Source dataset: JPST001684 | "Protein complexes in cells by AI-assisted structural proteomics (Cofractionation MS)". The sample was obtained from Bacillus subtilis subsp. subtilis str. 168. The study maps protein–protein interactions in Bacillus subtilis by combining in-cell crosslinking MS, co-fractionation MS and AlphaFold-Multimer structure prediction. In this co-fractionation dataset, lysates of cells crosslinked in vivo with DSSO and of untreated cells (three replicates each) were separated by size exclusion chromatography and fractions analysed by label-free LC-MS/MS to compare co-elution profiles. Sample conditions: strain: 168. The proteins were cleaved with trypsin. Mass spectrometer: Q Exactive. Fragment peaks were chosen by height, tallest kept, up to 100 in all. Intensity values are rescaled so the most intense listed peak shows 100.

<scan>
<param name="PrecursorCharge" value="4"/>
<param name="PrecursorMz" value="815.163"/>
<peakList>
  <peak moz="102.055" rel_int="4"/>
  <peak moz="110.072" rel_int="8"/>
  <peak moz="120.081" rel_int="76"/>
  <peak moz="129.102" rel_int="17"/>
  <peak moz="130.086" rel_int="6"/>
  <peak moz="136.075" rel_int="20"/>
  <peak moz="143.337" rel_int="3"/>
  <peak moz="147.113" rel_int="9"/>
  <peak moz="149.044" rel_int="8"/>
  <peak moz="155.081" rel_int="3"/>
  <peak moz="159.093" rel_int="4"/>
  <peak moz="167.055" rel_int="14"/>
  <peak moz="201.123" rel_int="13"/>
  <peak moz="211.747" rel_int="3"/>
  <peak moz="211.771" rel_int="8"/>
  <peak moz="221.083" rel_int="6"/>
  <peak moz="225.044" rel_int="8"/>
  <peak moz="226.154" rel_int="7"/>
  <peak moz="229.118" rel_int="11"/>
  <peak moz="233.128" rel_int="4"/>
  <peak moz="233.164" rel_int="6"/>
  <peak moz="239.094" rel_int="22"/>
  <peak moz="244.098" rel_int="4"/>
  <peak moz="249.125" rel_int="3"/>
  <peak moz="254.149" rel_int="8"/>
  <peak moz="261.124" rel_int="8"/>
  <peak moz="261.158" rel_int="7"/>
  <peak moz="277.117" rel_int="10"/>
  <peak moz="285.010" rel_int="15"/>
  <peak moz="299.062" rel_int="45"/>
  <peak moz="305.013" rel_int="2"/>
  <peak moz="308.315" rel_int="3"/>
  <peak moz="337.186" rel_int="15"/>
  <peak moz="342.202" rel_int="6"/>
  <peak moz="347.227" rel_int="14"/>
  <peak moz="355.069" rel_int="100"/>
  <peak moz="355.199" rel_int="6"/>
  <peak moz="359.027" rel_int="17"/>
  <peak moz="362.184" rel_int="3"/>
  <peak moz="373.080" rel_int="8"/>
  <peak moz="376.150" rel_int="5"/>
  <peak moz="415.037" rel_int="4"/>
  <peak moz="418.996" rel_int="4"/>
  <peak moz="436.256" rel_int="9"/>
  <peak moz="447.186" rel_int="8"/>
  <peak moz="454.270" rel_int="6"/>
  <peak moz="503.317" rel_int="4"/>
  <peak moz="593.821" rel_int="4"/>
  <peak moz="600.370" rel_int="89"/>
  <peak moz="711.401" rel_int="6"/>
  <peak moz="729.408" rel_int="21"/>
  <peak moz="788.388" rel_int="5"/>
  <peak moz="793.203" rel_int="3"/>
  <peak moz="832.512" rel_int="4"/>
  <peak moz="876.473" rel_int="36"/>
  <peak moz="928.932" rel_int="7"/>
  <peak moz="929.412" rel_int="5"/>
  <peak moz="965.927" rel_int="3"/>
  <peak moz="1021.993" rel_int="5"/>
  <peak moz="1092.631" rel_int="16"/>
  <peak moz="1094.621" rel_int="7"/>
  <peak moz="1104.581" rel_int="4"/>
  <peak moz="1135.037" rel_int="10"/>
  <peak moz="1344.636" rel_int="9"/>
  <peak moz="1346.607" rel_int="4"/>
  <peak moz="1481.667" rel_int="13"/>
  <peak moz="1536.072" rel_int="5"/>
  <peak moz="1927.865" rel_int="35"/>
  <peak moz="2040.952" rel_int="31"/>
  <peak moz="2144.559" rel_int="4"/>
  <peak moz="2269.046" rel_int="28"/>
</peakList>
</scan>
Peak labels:
102.055: imm E
110.072: imm H
120.081: imm F
129.102: y1-H2O
130.086: y1-NH3
136.075: imm Y
147.113: y1
155.081: internal PG
159.093: imm W
201.123: internal VT
229.118: internal LD
233.128: internal PY-CO
233.164: internal FI-CO
249.125: internal FE-CO
254.149: internal PGV
261.124: internal PY
261.158: internal FI
277.117: internal FE
342.202: internal LLD
347.227: y3
355.199: internal PGVT
376.150: internal PYD
447.186: internal PYDA
503.317: y5
600.370: y6
711.401: y7-H2O
729.408: y7
876.473: y8
928.932: b14++
1104.581: y10
1135.037: b18++
1344.636: b10
1481.667: b11
1927.865: b15
2040.952: b16
2269.046: b18
Leading candidate: RFITYWGYQEHPYDALLDLFEPGVTVK
Confidence in the match: 99%
Calculated monoisotopic mass: 3256.6233 Da | Bond coverage: 13 of 26 | Protein: Carboxypeptidase 1 (ypwA, P50848) | Protein's organism: Bacillus subtilis | Residues whose order the peaks leave open: R1-E10, P12-D14, G23-V24, T25-V26